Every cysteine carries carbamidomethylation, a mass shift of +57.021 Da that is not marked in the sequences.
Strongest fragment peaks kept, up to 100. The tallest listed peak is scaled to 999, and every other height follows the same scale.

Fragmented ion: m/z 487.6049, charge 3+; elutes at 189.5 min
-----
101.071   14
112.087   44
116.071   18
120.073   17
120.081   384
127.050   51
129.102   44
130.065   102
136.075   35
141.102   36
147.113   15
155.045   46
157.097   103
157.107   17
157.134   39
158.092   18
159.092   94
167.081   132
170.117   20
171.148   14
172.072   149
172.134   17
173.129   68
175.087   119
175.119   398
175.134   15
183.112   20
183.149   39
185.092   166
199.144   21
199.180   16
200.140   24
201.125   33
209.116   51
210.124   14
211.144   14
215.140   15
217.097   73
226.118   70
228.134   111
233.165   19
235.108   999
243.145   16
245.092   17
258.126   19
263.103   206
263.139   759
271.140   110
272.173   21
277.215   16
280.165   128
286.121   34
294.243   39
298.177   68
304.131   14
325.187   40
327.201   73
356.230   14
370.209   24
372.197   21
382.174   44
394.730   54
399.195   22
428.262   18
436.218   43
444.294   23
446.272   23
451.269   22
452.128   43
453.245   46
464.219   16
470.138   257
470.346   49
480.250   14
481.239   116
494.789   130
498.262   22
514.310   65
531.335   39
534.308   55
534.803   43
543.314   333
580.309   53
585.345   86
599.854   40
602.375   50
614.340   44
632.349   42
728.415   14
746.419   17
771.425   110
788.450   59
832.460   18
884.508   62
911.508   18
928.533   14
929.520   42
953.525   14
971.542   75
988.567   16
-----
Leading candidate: DFLPSLWASIRR
Confidence: 0.99
Modified residues: none
Formula: C68H105N19O17
Theoretical neutral mass: 1459.7936 Da
Share of listed intensity explained: 56%
Organism: Homo sapiens
Measured neutral mass: 1459.793 Da
Residues whose order the peaks leave open: D1-F2, S9-R11
Ion assignments:
  112.087 immonium R-NH3
  120.081 immonium F
  157.097 int. PS-CO
  157.107 y1-H2O
  158.092 y1-NH3
  159.092 immonium W
  167.081 int. PS-H2O
  173.129 int. SL-CO
  175.119 y1
  183.112 int. SL-H2O
  183.149 int. LP-CO
  185.092 int. PS
  201.125 int. SL
  211.144 int. LP
  235.108 a2
  245.092 b2-H2O
  258.126 int. WA
  263.103 b2
  280.165 int. LPS-H2O
  298.177 int. LPS
  394.730 y6++
  428.262 int. ASIR
  451.269 y7++
  494.789 y8++
  514.310 y4-NH3
  531.335 y4
  534.308 y9-H2O++
  534.803 y9-NH3++
  543.314 y9++
  585.345 y5-NH3
  599.854 y10++
  602.375 y5
  771.425 y6-NH3
  788.450 y6
  884.508 y7-NH3
  971.542 y8-NH3
  988.567 y8

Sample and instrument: The sample was taken from Homo sapiens. Peptides were produced with trypsin as the protease. For these spectra the fragmentation method was HCD.